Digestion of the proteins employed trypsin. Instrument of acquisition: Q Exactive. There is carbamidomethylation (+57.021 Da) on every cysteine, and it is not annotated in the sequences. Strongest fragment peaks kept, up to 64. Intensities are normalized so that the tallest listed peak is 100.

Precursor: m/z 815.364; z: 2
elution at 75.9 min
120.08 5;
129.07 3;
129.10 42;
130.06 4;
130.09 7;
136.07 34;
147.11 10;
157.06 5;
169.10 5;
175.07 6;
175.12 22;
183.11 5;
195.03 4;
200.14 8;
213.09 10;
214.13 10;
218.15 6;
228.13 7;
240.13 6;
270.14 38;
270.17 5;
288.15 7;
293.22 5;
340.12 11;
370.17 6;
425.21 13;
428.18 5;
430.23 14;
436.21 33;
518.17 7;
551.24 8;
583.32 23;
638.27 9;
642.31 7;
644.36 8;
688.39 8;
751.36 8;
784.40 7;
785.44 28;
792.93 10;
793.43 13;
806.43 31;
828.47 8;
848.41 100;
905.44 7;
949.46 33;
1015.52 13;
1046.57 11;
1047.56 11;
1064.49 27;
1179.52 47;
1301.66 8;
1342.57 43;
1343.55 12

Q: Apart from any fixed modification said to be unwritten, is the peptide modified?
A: The answer is no.

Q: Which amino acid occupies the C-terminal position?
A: It is arginine (R).

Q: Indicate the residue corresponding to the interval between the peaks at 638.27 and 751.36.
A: A gap of 113.09 fits leucine or isoleucine (L/I), residue mass 113.08.

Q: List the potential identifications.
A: SSIYDDTPISDSSSR
Estimated probability: 0.99

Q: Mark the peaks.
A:
- 848.41: y8
- 1179.52: y11
- 1342.57: y12
- 270.14: b3-18
- 136.07: Y immonium
- 949.46: y9
- 436.21: y4
- 1064.49: y10
- 175.12: y1
- 638.27: y6
- 551.24: y5
- 751.36: y7
- 288.15: b3
- 175.07: b2
- 157.06: b2-18

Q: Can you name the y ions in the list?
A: y1, y4, y5, y6, y7, y8, y9, y10, y11 and y12.

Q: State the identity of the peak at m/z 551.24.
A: The peak at m/z 551.24 belongs to y5, i.e. the last 5 residues (DSSSR), charge 1+.

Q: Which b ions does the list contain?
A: b2 and b3.